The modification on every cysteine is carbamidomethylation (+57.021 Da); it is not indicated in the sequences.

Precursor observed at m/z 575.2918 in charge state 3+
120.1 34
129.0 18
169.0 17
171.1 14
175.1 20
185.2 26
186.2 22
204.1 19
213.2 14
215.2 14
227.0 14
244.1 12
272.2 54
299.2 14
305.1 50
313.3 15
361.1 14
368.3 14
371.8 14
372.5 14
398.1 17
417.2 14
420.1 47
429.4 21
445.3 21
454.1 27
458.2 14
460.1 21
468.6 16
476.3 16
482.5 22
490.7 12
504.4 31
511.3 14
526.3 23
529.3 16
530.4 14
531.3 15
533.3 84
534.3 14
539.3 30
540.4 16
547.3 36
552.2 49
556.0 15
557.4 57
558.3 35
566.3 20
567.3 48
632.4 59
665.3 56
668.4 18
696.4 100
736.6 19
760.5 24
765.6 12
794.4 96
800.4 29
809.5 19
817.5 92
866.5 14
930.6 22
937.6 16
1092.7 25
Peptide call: S(ph)REVLELGQVLDTGK [99%]
Mods: phosphorylation on S1
Elemental formula: C70H123N20O28P
Theoretical neutral mass: 1722.8553 Da
Matched intensity: 49%
Precursor neutral mass: 1722.854 Da
Residues whose order the peaks leave open: S1-V4, G14-K15
Peak assignments: y2 204.1 | y3 305.1 | y4 420.1 | b7-H2O++ 445.3 | b7++ or b4-H3PO4 454.1 | y5 533.3 | y5 iso1 534.3 | b4 552.2 | b5-H3PO4 567.3 | y6 632.4 | b5 665.3 | b6-H3PO4 696.4 | y7 760.5 | b6 794.4 | y8-NH3 800.4 | b7-H3PO4 809.5 | y8 817.5 | b8-H3PO4 866.5 | y9 930.6

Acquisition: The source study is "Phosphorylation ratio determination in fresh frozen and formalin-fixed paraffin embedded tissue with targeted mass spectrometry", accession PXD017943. Sample organism: Homo sapiens. Experimental condition: material: formalin-fixed paraffin-embedded brain tissue; clinical group: glioblastoma multiforme. The mass spectrometer used for acquisition was Orbitrap Fusion Lumos. Fragment m/z values are accurate only to about 0.5.